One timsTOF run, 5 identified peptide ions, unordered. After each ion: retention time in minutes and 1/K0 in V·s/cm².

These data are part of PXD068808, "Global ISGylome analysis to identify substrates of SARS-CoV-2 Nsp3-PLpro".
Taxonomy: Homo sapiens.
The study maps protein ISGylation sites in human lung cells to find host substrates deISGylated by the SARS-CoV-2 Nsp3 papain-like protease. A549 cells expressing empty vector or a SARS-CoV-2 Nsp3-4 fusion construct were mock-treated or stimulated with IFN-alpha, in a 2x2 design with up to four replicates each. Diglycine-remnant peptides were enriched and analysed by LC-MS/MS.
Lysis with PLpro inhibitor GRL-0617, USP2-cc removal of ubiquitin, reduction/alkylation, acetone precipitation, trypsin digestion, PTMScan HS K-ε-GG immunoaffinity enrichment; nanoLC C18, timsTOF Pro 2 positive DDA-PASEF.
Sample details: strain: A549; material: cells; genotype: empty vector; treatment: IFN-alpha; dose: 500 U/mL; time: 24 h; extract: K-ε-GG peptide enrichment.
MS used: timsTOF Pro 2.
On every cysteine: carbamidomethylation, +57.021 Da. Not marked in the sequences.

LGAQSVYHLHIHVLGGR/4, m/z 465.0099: 32.4 min, 1/K0 0.777
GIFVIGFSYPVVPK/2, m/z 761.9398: 49.7 min, 1/K0 1.020
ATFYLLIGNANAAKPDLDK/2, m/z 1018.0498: 41.1 min, 1/K0 1.185
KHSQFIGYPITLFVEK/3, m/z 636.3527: 41.9 min, 1/K0 0.797
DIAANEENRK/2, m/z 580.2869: 15.6 min, 1/K0 0.852